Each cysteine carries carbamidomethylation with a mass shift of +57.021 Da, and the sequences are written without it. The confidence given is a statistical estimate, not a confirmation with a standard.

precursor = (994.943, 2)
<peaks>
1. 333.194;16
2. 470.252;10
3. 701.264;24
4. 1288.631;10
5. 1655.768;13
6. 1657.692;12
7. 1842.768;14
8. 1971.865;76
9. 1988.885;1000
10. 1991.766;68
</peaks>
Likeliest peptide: YGDNNHSQGVNWFHWK
Probability: 90%
Mods: none | Molecular formula: C91H117N27O25 | Source protein: Tenascin (TNC, P24821) | Observed mass: 1987.871 Da | Residues the ladder does not order: Y1-H6, S7-F13
Fragment matches:
| m/z | ion |
|---|---|
| 333.194 | y2 |
| 470.252 | y3 |
| 701.264 | b6 |
| 1288.631 | y10 |
| 1842.768 | b15 |
| 1988.885 | p |

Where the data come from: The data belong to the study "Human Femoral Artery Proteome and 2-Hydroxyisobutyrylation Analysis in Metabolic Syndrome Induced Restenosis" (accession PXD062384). Organism of origin: Homo sapiens. Cleavage enzyme: trypsin. Instrument: timsTOF Pro. Note that fragments of known charge are reported as if singly charged.